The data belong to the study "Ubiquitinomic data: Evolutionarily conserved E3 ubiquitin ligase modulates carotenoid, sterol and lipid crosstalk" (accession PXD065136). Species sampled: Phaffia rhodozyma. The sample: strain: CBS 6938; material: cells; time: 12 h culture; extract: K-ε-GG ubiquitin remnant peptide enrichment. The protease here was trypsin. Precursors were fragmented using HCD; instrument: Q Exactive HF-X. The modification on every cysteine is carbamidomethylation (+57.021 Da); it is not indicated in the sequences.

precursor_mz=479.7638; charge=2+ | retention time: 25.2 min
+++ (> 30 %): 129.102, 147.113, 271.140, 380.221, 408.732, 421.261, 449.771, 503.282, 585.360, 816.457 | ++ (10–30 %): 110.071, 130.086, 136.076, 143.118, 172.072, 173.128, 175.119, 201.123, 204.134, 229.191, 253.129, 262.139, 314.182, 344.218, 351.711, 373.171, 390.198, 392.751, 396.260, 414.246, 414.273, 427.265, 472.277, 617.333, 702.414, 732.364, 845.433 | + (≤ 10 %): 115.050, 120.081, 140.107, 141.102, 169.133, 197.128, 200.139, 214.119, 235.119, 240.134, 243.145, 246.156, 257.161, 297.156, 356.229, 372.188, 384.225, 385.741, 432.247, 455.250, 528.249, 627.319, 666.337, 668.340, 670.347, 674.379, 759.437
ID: LSDTQPLGK
Probability: 0.90
Mods: none; Bond coverage: 5 of 8; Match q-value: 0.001
Assigned peaks:
mz,ion
129.10,y1-18
147.11,y1
173.13,a2
130.09,y1-17
201.12,b2
845.43,y8
396.26,y4-18
414.27,y4
204.13,y2